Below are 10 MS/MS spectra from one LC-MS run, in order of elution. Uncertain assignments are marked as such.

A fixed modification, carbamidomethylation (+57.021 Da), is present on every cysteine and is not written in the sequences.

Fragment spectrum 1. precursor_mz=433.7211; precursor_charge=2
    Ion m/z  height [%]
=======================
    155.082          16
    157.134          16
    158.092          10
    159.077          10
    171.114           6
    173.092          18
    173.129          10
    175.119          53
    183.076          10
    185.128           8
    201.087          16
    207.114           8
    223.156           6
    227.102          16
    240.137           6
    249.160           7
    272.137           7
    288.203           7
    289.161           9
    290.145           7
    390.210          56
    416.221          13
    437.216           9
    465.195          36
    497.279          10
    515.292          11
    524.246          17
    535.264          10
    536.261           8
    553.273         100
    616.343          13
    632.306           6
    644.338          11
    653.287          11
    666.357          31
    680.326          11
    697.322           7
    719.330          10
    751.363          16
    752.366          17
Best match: EAIYTNR
Certainty: highly likely, 95%
Close rivals: none
Modifications: none; Precursor error: -2.0 ppm; Bond coverage: 5 of 6; Observed mass: 865.428 Da
What each peak is: internal AI-28 at 157.134, y(1)-17 at 158.092, a(2) at 173.092, y(1) at 175.119, b(2)-18 at 183.076, internal AI at 185.128, b(2) at 201.087, y(2)-17 at 272.137, y(2) at 289.161, y(3) at 390.210, y(4)-18 at 535.264, y(4) at 553.273, y(5) at 666.357

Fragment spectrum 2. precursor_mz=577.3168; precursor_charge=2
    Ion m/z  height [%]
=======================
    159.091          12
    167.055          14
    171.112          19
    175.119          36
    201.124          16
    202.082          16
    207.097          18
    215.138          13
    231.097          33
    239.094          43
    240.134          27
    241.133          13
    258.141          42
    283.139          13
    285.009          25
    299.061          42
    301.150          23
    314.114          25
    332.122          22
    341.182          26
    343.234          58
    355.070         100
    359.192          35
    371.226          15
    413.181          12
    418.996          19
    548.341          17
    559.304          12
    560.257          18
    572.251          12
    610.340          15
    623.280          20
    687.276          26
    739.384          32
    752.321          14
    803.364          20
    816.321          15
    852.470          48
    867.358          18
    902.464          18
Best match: unidentified
Observed mass: 1152.619 Da

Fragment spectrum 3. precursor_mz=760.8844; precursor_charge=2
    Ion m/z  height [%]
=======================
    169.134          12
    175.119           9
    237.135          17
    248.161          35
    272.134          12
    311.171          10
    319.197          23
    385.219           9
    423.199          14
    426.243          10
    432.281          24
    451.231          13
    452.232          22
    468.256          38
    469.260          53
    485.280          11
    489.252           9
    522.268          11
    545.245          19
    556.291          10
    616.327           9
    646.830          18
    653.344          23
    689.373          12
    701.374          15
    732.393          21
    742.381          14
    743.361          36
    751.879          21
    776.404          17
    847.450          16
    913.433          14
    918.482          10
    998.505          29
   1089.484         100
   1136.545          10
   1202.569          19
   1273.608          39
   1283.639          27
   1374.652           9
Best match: unidentified
Observed mass: 1519.754 Da

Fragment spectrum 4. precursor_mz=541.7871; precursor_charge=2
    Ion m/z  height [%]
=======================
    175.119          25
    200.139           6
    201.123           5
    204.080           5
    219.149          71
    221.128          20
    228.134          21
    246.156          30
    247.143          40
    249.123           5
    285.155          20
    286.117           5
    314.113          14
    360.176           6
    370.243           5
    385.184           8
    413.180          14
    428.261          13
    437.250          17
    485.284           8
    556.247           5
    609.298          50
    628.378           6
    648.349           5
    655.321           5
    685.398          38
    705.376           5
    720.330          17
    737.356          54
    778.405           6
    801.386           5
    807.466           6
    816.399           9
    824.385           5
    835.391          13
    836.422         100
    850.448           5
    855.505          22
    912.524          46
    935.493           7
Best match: FVVQGDYVR
Certainty: almost certain, 98%
Close rivals: none
Modifications: none; Precursor error: +3.7 ppm; Bond coverage: 6 of 8; Observed mass: 1081.560 Da
What each peak is: y(1) at 175.119, internal VQ-28 at 200.139, a(2) at 219.149, internal VQ at 228.134, b(2) at 247.143, internal VQG at 285.155, y(6)-18(2+) at 360.176, y(3) at 437.250, y(5) at 609.298, y(6)-17 at 720.330, y(6) at 737.356, y(7) at 836.422, y(8) at 935.493

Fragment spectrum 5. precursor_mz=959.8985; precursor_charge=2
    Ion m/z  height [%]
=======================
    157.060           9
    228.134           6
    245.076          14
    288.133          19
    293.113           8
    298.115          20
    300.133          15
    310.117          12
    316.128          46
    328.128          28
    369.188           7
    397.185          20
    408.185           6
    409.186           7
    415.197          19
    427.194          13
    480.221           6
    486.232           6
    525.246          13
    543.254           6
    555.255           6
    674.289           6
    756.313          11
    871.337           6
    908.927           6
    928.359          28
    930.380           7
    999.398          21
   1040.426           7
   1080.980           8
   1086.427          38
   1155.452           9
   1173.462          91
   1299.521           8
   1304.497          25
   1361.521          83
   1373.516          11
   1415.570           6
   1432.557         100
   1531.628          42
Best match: no confident match
Observed mass: 1917.782 Da

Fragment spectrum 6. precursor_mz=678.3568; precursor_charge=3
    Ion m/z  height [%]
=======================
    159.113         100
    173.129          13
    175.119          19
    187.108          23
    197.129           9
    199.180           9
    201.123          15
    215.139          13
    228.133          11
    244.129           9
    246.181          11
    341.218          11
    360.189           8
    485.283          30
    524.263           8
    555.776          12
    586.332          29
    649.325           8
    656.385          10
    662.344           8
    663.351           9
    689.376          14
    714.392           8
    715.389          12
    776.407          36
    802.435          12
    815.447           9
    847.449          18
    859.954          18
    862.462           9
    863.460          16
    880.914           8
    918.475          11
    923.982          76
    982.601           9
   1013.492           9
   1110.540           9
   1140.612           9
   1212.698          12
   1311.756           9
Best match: SVGADYEVTEGERLPLAVK
Certainty: almost certain, 99%
Close rivals: none
Modifications: none; Precursor error: +0.4 ppm; Bond coverage: 9 of 18; Observed mass: 2032.049 Da
What each peak is: y(3)(2+) at 159.113, internal VT-28 at 173.129, b(2) at 187.108, internal VT at 201.123, internal VGA at 228.133, b(3) at 244.129, y(2) at 246.181, y(12)(2+) at 656.385, y(14)(2+) at 802.435, y(15)(2+) at 859.954, y(17)(2+) at 923.982, y(9) at 982.601, y(11) at 1212.698, y(12) at 1311.756

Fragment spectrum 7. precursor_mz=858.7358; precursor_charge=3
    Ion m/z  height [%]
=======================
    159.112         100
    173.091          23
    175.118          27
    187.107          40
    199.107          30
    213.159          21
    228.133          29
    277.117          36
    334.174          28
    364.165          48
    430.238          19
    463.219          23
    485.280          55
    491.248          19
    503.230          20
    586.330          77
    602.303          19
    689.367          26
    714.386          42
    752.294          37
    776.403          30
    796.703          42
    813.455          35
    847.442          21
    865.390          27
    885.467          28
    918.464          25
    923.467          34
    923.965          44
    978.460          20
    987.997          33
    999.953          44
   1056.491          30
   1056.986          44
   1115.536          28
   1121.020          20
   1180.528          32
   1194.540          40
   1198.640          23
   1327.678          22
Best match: not identified
Observed mass: 2573.186 Da

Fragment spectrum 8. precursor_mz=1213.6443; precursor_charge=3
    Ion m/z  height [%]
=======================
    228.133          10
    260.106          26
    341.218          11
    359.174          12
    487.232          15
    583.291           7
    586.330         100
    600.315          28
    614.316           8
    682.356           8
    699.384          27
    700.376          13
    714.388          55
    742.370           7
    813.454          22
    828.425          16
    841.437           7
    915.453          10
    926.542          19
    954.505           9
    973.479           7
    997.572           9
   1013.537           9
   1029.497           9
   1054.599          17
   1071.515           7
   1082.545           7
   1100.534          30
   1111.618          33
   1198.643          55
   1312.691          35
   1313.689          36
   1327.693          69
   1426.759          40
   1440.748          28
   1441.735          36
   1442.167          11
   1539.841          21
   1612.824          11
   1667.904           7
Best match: unassigned
Observed mass: 3637.911 Da

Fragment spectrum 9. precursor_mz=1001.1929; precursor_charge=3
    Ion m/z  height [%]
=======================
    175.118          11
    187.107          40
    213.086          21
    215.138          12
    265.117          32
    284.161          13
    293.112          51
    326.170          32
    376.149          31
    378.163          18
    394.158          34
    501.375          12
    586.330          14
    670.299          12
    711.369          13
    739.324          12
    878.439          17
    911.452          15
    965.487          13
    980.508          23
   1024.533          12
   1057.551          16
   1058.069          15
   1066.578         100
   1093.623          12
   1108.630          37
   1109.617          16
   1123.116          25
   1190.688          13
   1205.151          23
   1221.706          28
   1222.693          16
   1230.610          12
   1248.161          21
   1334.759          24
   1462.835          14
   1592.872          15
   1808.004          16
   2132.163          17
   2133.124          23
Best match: no reliable match
Observed mass: 3000.557 Da

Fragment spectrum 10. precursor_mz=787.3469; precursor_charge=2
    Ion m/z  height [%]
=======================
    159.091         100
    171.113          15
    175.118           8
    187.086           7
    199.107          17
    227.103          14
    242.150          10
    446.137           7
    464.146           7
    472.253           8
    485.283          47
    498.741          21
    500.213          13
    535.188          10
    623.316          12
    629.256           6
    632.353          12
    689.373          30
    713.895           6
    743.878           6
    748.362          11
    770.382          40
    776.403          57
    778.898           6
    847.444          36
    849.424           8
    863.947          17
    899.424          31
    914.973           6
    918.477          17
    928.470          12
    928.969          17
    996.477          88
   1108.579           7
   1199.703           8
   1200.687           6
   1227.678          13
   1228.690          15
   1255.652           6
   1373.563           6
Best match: no confident match
Observed mass: 1572.679 Da

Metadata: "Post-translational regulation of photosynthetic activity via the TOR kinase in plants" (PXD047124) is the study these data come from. Sample source (organism): Nicotiana benthamiana. Protease used: trypsin. MS/MS on Q Exactive, fragmentation by HCD.